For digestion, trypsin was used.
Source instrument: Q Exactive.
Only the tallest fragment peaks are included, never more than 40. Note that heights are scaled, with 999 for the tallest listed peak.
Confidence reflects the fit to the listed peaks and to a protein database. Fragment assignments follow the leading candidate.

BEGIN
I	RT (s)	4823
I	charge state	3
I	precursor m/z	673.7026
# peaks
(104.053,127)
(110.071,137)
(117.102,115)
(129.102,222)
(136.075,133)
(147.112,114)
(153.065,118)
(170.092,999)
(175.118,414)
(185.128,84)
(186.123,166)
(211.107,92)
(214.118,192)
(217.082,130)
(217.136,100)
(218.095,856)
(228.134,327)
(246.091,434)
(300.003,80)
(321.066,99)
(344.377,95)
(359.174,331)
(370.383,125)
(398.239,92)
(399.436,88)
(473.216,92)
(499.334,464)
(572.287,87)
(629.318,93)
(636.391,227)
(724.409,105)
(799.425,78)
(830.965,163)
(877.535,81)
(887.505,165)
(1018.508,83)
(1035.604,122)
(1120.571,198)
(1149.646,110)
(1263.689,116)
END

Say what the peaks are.
ion	m/z
imm(M)	104.05
imm(H)	110.07
int. AL	185.13
int. KG	186.12
int. NV	214.12
a2	218.10
int. IN	228.13
b2	246.09
b3	359.17
int. INVA	398.24
b4	473.22
y5	499.33
b5	572.29
y6	636.39
y14++	724.41
y16++	830.97
y8	877.54
y17++	887.51
y10	1035.60
y11	1149.65
y12	1263.69

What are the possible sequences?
{"NMINVALNNGTLQHPVKGV": 0.90}

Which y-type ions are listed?
y5, y6, y8, y10, y11, y12, y14, y16 and y17.

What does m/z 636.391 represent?
m/z 636.391 is assigned as y6, that is, the last 6 residues (HPVKGV), charge 1+.

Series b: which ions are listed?
b2, b3, b4 and b5.